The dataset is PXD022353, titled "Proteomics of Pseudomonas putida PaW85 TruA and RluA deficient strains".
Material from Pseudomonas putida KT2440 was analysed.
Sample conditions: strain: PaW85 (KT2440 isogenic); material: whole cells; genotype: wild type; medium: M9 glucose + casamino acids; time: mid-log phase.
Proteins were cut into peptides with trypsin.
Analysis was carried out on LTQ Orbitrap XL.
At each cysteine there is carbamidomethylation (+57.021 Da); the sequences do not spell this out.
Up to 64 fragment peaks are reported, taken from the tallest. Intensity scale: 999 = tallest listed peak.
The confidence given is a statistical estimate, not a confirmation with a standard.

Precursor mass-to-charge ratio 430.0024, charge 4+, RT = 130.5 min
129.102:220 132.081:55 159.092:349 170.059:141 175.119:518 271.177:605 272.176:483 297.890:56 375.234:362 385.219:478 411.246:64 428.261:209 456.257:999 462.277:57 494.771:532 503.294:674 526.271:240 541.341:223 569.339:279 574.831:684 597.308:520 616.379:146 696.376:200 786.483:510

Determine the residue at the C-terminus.
That is arginine (R).

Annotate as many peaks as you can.
175.119 → y1+
375.234 → y3+
503.294 → y5+
616.379 → y6+
786.483 → y8+
462.277 → y9++
574.831 → y12++
385.219 → b3+
456.257 → b4+
569.339 → b5+
494.771 → b10++
271.177 → y2-NH3+
428.261 → y4-H2O+

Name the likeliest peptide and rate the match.
LRDALPGAHGLLGASLR (confident, 99%)
Probably co-isolated: WIASMVADVHR, charge 3, m/z 428.89; its peaks: y3+ 411.246, y4+ 526.271, y5+ 597.308, y6+ 696.376